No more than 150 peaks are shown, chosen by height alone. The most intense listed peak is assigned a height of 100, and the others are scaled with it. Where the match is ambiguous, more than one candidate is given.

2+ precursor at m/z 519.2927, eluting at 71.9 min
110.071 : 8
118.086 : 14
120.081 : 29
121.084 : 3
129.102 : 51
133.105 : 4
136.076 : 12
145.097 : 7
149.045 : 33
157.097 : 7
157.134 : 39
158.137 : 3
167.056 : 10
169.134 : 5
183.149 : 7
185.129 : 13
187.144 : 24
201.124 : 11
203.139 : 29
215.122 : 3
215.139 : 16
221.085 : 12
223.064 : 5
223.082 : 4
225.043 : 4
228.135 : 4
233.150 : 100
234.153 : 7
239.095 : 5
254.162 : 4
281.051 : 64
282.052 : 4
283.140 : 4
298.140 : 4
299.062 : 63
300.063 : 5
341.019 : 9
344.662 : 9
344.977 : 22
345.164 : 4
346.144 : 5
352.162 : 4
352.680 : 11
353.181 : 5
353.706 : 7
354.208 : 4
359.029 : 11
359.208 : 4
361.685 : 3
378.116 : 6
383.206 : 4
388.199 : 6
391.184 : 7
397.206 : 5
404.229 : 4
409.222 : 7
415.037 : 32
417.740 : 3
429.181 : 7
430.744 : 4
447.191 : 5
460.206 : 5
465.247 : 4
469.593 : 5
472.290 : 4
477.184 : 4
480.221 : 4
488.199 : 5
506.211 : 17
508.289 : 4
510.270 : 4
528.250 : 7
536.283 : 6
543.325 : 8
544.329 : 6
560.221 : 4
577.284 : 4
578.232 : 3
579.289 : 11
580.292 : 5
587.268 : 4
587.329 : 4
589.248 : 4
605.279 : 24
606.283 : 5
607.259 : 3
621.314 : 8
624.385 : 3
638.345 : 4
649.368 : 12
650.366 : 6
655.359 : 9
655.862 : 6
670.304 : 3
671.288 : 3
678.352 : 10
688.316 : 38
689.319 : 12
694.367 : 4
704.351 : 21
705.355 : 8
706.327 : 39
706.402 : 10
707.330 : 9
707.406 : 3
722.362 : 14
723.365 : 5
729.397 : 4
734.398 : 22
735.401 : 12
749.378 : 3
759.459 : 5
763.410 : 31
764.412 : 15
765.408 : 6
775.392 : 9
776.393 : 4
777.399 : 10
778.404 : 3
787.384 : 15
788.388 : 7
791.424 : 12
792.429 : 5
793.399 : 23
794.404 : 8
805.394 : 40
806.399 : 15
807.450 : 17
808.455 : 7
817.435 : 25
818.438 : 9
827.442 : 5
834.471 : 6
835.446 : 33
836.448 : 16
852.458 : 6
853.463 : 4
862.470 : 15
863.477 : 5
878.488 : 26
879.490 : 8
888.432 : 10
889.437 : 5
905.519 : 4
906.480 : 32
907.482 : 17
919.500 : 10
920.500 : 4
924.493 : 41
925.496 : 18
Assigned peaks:
203.139 → y2
827.442 → y7
924.493 → y8
587.329 → b5
734.398 → b6
835.446 → b7
906.480 → b8
185.129 → y2-H2O
817.435 → b7-H2O
409.222 → b7-H2O²⁺
183.149 → a2
706.402 → a6
807.450 → a7
878.488 → a8
120.081 → imm. F
136.076 → imm. Y
121.084 → imm. F isotope
707.406 → a6 isotope
735.401 → b6 isotope
808.455 → a7 isotope
818.438 → b7-H2O isotope
836.448 → b7 isotope
879.490 → a8 isotope
907.482 → b8 isotope
925.496 → y8 isotope
Match: IPRYGFTAL
Confidence: 99%
Other possibilities: none
Elemental formula: C50H76N12O12
Theoretical neutral mass: 1036.5706 Da
Error: +0.3 ppm
Bond coverage: 6 of 8
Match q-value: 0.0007
Protein match: Broad substrate specificity ATP-binding cassette transporter ABCG2 (ABCG2, Q9UNQ0)
Species: Homo sapiens
Order not fixed by the main ion series: R3-G5

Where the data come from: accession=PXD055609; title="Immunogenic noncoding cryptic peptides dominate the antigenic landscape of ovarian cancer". Sample organism: Homo sapiens. Data were acquired on peptides that had not been treated with a protease. Acquisition: HCD on Orbitrap Eclipse.